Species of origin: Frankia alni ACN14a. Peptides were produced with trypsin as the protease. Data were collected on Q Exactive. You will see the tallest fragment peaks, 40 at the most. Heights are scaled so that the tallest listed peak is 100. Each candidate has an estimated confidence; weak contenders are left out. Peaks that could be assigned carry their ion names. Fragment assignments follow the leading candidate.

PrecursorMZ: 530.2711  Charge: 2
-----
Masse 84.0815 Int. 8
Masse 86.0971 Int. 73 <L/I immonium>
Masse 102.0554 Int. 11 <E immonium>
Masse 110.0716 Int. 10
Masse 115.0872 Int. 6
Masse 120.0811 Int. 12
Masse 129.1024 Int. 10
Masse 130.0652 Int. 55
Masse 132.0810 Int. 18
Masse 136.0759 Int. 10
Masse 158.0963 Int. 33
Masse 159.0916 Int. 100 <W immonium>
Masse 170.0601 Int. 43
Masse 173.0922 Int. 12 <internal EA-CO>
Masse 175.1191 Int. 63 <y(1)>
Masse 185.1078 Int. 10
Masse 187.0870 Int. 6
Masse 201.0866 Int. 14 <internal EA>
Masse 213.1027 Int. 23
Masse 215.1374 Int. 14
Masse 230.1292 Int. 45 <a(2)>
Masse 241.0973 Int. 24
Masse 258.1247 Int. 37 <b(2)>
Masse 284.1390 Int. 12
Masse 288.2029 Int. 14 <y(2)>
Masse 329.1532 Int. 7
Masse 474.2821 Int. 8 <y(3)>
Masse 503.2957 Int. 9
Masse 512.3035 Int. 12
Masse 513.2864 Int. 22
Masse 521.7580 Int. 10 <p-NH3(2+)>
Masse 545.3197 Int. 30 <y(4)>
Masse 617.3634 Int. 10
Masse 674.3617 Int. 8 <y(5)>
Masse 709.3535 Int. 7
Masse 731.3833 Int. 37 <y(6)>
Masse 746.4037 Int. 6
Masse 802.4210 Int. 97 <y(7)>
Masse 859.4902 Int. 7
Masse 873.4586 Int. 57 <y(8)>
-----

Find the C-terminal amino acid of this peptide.
R, that is, arginine.

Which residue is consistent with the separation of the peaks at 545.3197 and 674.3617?
The gap amounts to 129.0420; the matching residue is glutamate (E) at residue mass 129.0426.

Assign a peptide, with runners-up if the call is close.
1. WAAGEAWLR [0.99]

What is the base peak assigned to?
You are looking at W immonium at m/z 159.0916, which corresponds to the immonium ion of tryptophan.

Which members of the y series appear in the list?
y1, y2, y3, y4, y5, y6, y7 and y8.

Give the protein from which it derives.
Stress-inducible protein putative adenine nucleotide-binding domain (FRAAL4747, Q0RGJ9), residues 13 to 21.